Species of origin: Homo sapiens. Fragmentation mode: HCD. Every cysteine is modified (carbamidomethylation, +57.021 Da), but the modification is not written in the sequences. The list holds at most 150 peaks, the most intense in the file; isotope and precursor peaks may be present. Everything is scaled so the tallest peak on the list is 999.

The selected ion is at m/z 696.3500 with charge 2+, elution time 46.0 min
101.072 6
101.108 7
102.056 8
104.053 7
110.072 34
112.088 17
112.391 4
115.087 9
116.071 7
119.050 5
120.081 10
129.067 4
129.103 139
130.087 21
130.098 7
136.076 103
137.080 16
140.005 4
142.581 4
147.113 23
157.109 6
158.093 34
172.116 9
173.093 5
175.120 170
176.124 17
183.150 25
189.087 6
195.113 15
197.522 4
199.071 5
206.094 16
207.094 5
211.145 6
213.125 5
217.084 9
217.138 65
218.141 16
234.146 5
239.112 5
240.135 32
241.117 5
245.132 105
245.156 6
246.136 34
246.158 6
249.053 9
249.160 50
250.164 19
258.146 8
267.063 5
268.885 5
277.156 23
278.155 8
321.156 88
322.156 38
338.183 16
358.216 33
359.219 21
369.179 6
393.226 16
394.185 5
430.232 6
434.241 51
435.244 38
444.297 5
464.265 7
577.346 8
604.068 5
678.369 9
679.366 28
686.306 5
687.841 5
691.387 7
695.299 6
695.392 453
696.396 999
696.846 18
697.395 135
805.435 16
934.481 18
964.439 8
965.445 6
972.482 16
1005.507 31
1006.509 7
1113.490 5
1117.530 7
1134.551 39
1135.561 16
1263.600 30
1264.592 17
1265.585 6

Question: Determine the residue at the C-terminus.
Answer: Arginine, i.e. R.

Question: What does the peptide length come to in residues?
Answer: 12 amino acid residues.

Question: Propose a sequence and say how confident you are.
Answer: KEEAENNLAAFR (99%)

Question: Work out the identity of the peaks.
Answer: 101.108 a1; 102.056 imm. E; 112.088 imm. R-NH3; 120.081 imm. F; 157.109 y1-H2O; 158.093 y1-NH3; 175.120 y1; 176.124 y1 13C; 240.135 b2-H2O; 241.117 b2-NH3; 258.146 b2; 369.179 b3-H2O; 393.226 y3; 464.265 y4; 577.346 y5; 687.841 prec-NH3^2+; 691.387 y6; 805.435 y7; 934.481 y8; 1005.507 y9; 1006.509 y9 13C; 1117.530 y10-NH3; 1134.551 y10; 1135.561 y10 13C; 1263.600 y11

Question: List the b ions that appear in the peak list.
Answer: b2.